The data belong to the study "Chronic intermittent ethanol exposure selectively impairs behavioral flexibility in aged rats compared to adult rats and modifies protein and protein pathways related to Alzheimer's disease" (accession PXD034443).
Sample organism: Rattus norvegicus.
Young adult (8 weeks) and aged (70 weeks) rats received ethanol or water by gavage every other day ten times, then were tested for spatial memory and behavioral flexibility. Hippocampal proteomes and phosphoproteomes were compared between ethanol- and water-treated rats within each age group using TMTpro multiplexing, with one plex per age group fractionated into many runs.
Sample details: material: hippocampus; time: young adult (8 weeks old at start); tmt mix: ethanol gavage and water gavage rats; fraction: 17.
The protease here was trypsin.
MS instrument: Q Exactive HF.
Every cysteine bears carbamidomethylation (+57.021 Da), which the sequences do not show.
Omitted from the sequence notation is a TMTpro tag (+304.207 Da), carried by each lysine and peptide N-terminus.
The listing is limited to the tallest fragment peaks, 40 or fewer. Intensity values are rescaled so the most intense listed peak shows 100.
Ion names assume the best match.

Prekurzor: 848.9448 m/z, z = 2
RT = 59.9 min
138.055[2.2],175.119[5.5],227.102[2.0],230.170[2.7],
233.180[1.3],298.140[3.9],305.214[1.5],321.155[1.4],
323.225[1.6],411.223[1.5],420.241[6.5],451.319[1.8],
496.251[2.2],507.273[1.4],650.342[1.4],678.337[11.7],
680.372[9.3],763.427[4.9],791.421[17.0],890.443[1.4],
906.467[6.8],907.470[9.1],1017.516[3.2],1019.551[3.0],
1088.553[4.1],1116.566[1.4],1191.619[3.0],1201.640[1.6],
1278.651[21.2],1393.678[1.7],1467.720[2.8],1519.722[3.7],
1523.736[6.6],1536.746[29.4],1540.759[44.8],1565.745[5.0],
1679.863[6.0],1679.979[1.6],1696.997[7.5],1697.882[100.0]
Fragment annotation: y1 = 175.119 | PEA internal = 298.140 | whole tag = 305.214 | y2-NH3 = 321.155 | IPEA internal = 411.223 | b1 = 420.241 | y4 = 496.251 | b2 = 507.273 | a4 = 650.342 | b4 = 678.337 | y6 = 680.372 | a5 = 763.427 | b5 = 791.421 | y8 = 906.467 | b7 = 1017.516 | y9 = 1019.551 | b8 = 1088.553 | y10-NH3 = 1116.566 | b9 = 1201.640
Matches:
- DSGNIPEAIASYR, probability 99%
Modified residues: only the fixed ones | Monoisotopic mass: 1695.8753 Da | Precursor mass error: -0.1 ppm | Share of listed intensity explained: 26% | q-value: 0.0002 | Species: Rattus norvegicus | Observed mass: 1695.875 Da | Order taken from the database: G3-N4, P6-E7, A10-Y12